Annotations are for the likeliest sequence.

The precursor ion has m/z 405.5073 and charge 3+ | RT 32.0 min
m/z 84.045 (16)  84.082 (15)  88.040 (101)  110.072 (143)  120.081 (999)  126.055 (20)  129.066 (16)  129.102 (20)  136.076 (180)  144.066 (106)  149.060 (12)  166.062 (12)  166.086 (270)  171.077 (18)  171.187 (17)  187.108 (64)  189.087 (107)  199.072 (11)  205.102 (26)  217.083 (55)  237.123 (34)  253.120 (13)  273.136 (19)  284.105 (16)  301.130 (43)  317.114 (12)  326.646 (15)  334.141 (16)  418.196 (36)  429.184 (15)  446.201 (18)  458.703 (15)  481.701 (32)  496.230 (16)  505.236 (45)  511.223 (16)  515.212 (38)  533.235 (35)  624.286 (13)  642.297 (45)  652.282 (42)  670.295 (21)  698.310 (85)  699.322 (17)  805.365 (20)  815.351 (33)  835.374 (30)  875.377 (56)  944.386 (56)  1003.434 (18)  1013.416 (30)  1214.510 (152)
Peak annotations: {"166.086": "y1+ +F", "253.120": "y2+ +S", "698.310": "y6+", "835.374": "y7+ +H", "418.196": "y7++", "217.083": "b2+ +DT", "875.377": "b7+", "481.701": "b8++ +S", "199.072": "b2-H2O+", "429.184": "b7-H2O++", "944.386": "b8-H2O+", "88.040": "a1+", "189.087": "a2+", "1214.510": "prec+", "273.136": "int. YH-CO", "301.130": "int. YH", "446.201": "int. SRDS", "496.230": "int. HSRD", "110.072": "imm. H", "120.081": "imm. F", "136.076": "imm. Y"}
Peptide call: DTYHSRDSSF
Match confidence: confident
Backbone bonds with an ion: 6 of 9
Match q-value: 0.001
Protein's organism: Homo sapiens
Precursor neutral mass: 1213.500 Da
Residues the ladder does not order: D1-T2, S5-D7

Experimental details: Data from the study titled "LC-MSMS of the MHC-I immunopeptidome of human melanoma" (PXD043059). Organism of origin: Homo sapiens. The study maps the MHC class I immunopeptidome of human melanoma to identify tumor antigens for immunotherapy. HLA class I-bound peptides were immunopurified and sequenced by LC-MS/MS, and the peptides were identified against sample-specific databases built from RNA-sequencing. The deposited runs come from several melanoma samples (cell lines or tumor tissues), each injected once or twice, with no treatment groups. Conditions of this sample: extract: MHC class I immunoprecipitated peptides. The experiment did not involve protease digestion of the sample. Tandem mass spectra were obtained on orbitrap.